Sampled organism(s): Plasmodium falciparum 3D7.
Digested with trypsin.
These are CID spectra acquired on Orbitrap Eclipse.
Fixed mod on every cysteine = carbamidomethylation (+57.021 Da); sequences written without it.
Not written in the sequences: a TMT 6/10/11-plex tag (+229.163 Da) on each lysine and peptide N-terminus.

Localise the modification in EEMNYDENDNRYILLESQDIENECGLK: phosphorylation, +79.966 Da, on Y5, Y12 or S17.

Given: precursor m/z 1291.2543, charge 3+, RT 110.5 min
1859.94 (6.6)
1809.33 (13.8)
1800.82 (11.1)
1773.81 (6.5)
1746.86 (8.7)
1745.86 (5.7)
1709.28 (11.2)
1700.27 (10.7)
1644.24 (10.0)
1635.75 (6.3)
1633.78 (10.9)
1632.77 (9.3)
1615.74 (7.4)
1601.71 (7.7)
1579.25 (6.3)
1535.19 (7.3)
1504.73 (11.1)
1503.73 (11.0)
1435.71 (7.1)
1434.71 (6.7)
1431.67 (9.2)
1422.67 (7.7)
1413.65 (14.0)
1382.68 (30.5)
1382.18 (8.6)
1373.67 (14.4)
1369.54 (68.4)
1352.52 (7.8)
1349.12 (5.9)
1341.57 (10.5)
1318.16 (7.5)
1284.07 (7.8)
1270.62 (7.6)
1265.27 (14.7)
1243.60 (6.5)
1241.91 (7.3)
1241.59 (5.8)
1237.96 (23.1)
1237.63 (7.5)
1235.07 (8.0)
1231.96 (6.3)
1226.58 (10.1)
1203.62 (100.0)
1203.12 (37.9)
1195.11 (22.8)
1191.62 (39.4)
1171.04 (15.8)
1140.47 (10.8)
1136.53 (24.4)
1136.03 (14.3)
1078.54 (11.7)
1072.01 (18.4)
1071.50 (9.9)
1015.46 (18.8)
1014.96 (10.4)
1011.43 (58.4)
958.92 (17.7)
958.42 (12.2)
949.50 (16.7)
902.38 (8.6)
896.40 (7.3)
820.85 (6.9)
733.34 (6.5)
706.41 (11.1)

S17 is the site: EEMNYDENDNRYILLES(ph)QDIENECGLK. Checked against b13^2 at 958.42, b14^2 at 1014.96 and b16^2 at 1136.03: S17 fits, no fit for Y12. Ion(s) b6 at 1011.43, b16^2 at 1136.03 and b9 at 1369.54: match for S17, no match for Y5.

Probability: 99%
Peaks accounted for:
| m/z | ion |
|---|---|
| 706.41 | y4 |
| 733.34 | b4 |
| 896.40 | b5 |
| 949.50 | y6 |
| 958.42 | b13^2 |
| 958.92 | b13^2 isotope |
| 1011.43 | b6 |
| 1014.96 | b14^2 |
| 1015.46 | b14^2 isotope |
| 1071.50 | b15^2 |
| 1072.01 | b15^2 isotope |
| 1078.54 | y7 |
| 1136.03 | b16^2 |
| 1136.53 | b16^2 isotope |
| 1140.47 | b7 |
| 1191.62 | y8 |
| 1203.12 | y18-98^2 |
| 1203.62 | y18-98^2 isotope |
| 1243.60 | y18-17^2 |
| 1352.52 | b9-17 |
| 1369.54 | b9 |
| 1382.18 | y21-98^2 |
| 1434.71 | y10 |
| 1435.71 | y10 isotope |
| 1503.73 | y11-98 |
| 1504.73 | y11-98 isotope |
| 1601.71 | y11 |
| 1632.77 | y12-98 |
| 1633.78 | y12-98 isotope |
| 1745.86 | y13-98 |
| 1746.86 | y13-98 isotope |